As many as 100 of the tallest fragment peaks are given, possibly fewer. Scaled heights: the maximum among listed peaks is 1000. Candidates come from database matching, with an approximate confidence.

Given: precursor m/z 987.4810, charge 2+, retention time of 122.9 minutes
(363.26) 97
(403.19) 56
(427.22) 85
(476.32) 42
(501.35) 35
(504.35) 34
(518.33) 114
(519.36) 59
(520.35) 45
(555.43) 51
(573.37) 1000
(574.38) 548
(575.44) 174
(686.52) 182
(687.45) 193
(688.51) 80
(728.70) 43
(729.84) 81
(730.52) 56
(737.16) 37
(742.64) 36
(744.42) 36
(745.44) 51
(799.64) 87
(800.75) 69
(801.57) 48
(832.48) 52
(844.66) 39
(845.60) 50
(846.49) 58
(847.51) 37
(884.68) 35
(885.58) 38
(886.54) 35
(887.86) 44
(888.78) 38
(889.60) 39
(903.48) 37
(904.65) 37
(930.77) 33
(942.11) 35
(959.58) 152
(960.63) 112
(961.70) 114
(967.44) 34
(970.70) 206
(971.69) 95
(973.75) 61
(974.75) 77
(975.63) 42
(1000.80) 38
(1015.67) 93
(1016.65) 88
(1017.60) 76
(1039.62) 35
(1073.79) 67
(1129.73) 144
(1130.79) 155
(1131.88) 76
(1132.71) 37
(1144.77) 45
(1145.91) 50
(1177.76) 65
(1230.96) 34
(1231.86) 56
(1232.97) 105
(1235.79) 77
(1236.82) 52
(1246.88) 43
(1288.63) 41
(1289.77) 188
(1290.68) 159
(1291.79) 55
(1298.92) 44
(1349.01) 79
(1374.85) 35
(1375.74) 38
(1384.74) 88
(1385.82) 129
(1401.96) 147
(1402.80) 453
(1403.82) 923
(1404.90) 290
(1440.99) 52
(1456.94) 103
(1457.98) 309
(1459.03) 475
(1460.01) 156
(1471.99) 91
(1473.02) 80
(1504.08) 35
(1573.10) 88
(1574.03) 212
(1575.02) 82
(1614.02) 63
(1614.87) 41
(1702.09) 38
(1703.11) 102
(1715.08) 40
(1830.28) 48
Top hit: C(cam)VE(me)DPETGLC(cam)LLPLTDK
How sure: leaning
Close rivals: C(cam)VED(me)PETGLC(cam)LLPLTDK (doubtful)
Peak identities (best match): 363.26 y3; 403.19 b3; 476.32 y4; 518.33 b4; 555.43 y5-18; 573.37 y5; 686.52 y6; 744.42 b6; 799.64 y7; 959.58 y8; 960.63 y8+i; 1015.67 b9; 1129.73 y10; 1288.63 b11; 1456.94 y13; 1715.08 y15

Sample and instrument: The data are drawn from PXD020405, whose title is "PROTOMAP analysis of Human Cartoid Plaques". This sample is of Homo sapiens origin. Sample conditions: material: carotid atherosclerotic plaque tissue; clinical group: carotid atherosclerosis; method: SDS-PAGE in-gel tryptic digest, label-free LC-MS/MS; fraction: gel band 2. Digestion protease: trypsin. Fragmented by CID. MS2 resolution: low (0.5 m/z tolerance).